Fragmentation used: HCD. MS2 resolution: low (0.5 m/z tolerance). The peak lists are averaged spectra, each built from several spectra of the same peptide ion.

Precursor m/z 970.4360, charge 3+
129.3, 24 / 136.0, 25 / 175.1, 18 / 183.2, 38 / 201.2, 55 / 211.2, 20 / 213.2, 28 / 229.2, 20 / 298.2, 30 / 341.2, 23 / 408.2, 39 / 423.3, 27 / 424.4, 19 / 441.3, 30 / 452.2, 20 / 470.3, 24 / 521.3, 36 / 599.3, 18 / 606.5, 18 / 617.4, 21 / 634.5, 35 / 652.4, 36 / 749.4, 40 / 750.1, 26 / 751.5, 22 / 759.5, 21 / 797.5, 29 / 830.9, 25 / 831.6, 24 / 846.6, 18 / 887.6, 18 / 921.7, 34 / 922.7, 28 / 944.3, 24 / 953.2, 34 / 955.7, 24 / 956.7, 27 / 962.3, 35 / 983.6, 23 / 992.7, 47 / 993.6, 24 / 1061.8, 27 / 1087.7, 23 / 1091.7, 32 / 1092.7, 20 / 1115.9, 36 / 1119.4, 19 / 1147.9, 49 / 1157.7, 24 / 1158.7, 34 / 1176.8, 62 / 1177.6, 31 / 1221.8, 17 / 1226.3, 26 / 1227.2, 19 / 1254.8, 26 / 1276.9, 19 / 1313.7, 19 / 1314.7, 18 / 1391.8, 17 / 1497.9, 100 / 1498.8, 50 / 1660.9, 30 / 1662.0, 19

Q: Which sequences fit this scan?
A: EVETVDDYDEYC(cam)HYVAGLVGYGLSR, probability 0.99

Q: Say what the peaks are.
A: imm. Y 136.0, y1 175.1, a2 201.2, b2-H2O 211.2, b2 229.2, y5++ 298.2, b4-H2O 441.3, y6 652.4, y7 751.5, y8-H2O 846.6, y9 921.7, y10 992.7, y10 iso1 993.6, y18++ 1061.8, y11 1091.7, y11 iso1 1092.7, y19++ 1119.4, y20++ 1176.8, y21++ 1226.3, y12 1254.8, y22++ 1276.9, y13 1391.8

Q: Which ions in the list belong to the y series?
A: y1, y5, y6, y7, y9, y10, y11, y12, y13, y18, y19, y20, y21 and y22.

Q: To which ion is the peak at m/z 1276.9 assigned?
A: The ion y22++ accounts for m/z 1276.9: the last 22 residues (TVDDYDEYCHYVAGLVGYGLSR), charge 2+.

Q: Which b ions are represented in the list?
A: b2.